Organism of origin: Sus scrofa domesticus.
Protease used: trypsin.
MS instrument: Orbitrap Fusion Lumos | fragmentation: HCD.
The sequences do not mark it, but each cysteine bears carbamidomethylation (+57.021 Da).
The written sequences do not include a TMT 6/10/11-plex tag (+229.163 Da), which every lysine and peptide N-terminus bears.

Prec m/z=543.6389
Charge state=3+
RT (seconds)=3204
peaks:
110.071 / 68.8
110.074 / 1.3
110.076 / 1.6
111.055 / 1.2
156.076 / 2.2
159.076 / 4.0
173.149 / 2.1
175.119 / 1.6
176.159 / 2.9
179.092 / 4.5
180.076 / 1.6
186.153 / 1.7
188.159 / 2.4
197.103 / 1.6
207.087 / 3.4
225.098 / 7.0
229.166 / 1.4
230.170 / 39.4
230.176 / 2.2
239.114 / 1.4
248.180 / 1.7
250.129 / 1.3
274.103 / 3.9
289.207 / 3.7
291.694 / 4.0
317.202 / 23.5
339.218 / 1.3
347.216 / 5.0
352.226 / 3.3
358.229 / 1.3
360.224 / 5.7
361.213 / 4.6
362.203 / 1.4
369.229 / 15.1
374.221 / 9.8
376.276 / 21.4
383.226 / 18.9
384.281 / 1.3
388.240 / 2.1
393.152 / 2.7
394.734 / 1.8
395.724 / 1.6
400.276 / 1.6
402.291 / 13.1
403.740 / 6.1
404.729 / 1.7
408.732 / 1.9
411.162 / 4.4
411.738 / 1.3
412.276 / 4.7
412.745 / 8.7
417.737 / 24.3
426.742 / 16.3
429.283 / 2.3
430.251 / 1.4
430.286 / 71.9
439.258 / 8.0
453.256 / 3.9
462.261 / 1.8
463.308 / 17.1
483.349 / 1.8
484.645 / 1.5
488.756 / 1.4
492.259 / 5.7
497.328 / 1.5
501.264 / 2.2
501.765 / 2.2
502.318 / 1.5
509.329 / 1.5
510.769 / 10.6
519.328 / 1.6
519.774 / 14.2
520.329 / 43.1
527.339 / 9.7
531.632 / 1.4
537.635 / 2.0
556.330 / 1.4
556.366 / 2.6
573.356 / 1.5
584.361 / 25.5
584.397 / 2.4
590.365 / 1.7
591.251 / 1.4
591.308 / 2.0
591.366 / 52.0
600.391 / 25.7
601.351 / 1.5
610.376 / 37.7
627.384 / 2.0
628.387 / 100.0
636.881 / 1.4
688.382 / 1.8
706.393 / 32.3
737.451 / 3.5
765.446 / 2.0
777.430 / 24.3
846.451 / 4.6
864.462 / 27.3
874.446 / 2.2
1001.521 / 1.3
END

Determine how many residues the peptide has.
Residue count: 12.

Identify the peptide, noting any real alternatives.
SLPTHSADAGSK 99%

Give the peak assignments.
immonium H 110.071 | internal SA 159.076 | internal HS-CO 197.103 | internal HS-H2O 207.087 | internal HS 225.098 | tag ion 230.170 | internal TH 239.114 | internal SAD 274.103 | a1 289.207 | b1 317.202 | b5-H2O^2 374.221 | y1 376.276 | b5^2 383.226 | a2 402.291 | internal HSAD 411.162 | b2-H2O 412.276 | b6-H2O^2 417.737 | b6^2 426.742 | b2 430.286 | b7-H2O^2 453.256 | b7^2 462.261 | y2 463.308 | y8-H2O^2 492.259 | y8^2 501.264 | y8^2 iso1 501.765 | y3-H2O 502.318 | b3-H2O 509.329 | b8-H2O^2 510.769 | b8^2 519.774 | y3 520.329 | b3 527.339 | parent-H2O^3 537.635 | y4-H2O 573.356 | y10-H2O^2 591.308 | y4 591.366 | a4 600.391 | b4-H2O 610.376 | b4 628.387 | y5-H2O 688.382 | y5 706.393 | a5 737.451 | b5 765.446 | y6 777.430 | y7-H2O 846.451 | y7 864.462 | y8 1001.521

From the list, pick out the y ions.
y1, y2, y3, y4, y5, y6, y7 and y8.

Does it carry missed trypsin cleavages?
No missed sites.